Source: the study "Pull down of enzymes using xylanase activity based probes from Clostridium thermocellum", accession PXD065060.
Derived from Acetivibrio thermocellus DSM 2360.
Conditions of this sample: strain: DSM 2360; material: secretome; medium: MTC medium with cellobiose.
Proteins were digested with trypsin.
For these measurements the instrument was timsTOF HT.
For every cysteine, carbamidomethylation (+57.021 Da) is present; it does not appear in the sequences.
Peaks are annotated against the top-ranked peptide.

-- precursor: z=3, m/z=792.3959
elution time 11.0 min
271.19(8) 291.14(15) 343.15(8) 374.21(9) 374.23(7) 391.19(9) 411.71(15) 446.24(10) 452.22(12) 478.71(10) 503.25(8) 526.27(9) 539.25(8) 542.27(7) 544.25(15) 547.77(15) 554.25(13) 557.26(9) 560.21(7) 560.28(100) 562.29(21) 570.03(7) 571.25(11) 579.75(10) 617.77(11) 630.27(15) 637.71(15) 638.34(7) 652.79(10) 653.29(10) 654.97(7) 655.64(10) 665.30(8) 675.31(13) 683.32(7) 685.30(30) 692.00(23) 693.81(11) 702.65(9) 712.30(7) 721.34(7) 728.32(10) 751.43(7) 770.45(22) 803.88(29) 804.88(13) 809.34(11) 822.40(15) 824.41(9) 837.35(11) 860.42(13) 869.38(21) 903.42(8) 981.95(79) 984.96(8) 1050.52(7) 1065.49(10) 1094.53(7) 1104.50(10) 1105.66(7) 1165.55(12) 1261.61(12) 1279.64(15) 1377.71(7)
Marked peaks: [(391.19, "y3 +TDR"), (554.25, "y4 +Y"), (903.42, "y7 +YSV"), (452.22, "y7(2+)"), (1104.50, "y9 +SN"), (803.88, "y13(2+)"), (860.42, "y14(2+) +I"), (665.30, "y11-NH3(2+)"), (638.34, "b6-H2O"), (751.43, "b7-H2O")]
Possible peptides: {"DLLNSLIPYIESNYSVYTDR": "90%"}
Mods: none
Chemical formula: C107H163N25O36
Error: -1.4 ppm
Explained intensity: 13%
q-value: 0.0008
Protein's organism: Acetivibrio thermocellus
Order not fixed by the main ion series: D1-L6, P8-E11, S12-N13, Y14-V16, T18-R20